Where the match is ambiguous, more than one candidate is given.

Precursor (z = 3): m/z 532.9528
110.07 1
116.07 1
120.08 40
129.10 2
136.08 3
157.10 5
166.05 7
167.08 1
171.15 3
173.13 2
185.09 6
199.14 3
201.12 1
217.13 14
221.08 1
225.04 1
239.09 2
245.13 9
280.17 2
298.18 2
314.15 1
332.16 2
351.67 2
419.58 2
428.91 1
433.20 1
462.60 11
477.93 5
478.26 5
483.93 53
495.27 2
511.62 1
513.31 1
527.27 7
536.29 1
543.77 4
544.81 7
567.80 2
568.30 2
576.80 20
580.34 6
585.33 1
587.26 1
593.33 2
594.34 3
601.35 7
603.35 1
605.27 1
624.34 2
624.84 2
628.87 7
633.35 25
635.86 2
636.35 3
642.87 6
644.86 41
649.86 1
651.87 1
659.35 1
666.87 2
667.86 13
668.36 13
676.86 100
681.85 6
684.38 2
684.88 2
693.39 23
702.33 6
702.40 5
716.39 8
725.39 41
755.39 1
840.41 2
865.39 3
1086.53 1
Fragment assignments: 166.05 -> y1 +M[Oxidation] | 587.26 -> y5 | 840.41 -> y7 +PR | 527.27 -> y9 2+ +GR | 576.80 -> y10 2+ +V | 633.35 -> y11 2+ +I | 676.86 -> y12 2+ +S | 725.39 -> y13 2+ +P | 483.93 -> y13 3+ | 245.13 -> b2 +FP | 332.16 -> b3 +S | 666.87 -> b12 2+ | 201.12 -> y2-CH4SO | 495.27 -> y9-CH4SO 2+ | 544.81 -> y10-CH4SO 2+ | 568.30 -> y10-NH3 2+ | 601.35 -> y11-CH4SO 2+ | 624.84 -> y11-NH3 2+ | 644.86 -> y12-CH4SO 2+ | 667.86 -> y12-H2O 2+ | 668.36 -> y12-NH3 2+ | 693.39 -> y13-CH4SO 2+ | 716.39 -> y13-H2O 2+ | 314.15 -> b3-H2O | 217.13 -> a2 | 511.62 -> prec-CH4SO 3+ | 129.10 -> internal VG-CO | 157.10 -> internal VG | 167.08 -> internal PS-H2O | 185.09 -> internal PS | 280.17 -> internal PSI-H2O | 298.18 -> internal PSI | 110.07 -> imm. H | 120.08 -> imm. F
Top hit: FPSIVGRPRHQGVM[Oxidation] [confident, 99%]
Calculated mass: 1595.8355 Da
Matched intensity: 80%
Stretches of unproven order: G6-R7, P8-R9, H10-G12

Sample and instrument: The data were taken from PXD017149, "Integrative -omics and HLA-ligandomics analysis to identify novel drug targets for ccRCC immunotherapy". The sample comes from Homo sapiens. Recorded for this sample: material: tumor tissue; clinical group: clear cell renal cell carcinoma; extract: HLA class II peptides (Tü39 and L243 immunoprecipitation). The peptides under study were measured in the absence of a protease digestion step. Recorded with HCD fragmentation (instrument: LTQ Orbitrap).